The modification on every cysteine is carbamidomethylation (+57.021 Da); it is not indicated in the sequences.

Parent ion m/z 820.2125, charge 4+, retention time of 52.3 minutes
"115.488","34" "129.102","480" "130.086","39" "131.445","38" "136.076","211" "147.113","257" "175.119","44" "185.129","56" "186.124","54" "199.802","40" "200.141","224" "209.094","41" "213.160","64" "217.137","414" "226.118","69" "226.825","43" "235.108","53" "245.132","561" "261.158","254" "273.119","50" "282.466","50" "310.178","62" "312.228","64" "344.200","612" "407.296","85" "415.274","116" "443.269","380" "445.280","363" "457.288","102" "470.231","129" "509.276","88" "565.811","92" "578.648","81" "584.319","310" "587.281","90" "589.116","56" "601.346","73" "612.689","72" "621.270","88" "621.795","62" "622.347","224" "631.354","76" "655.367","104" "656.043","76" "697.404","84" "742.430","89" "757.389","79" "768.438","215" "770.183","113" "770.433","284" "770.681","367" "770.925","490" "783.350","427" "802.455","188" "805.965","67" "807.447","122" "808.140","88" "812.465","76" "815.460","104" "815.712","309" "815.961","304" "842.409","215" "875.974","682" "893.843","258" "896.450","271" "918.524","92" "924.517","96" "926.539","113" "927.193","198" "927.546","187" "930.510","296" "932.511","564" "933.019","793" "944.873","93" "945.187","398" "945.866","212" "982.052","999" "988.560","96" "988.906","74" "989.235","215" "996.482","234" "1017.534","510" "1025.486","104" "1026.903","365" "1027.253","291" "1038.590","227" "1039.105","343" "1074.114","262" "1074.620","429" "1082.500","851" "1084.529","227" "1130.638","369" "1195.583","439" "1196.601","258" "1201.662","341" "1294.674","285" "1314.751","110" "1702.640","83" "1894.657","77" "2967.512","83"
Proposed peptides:
  AKNWVKELQRQASPNIVIALSGNKADLANK at M+1	0.90
Modified residues: none
Calculated mass: 3275.8102 Da
Intensity explained: 43%
Bond coverage: 15 of 29
Taxon: Homo sapiens
Measured neutral mass: 3276.821 Da (M+1 peak)
Order not shown by the fragments: A1-K2, V5-S13, P14-N15, G22-K24, A25-D26, L27-A28
Annotation:
147.113 y1+
261.158 y2+
445.280 y4+
631.354 y6+
930.510 y9+
1017.534 y10+
509.276 y10++
1130.638 y11+
565.811 y11++
1201.662 y12+
1314.751 y13+
926.539 y26+++
988.560 y27+++
770.183 y28++++
200.141 b2+
770.433 b13++
875.974 b15++
584.319 b15+++
932.511 b16++
982.052 b17++
1038.590 b18++
1074.114 b19++
944.873 b26+++
129.102 y1-H2O+
130.086 y1-NH3+
812.465 y16-NH3++
815.460 prec-H2O++++
815.712 prec-NH3++++
815.961 prec-NH3++++ iso1
933.019 b16++ iso1
1074.620 b19++ iso1

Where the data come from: This one is from Homo sapiens. enzyme=trypsin. Fragmentation was carried out by HCD.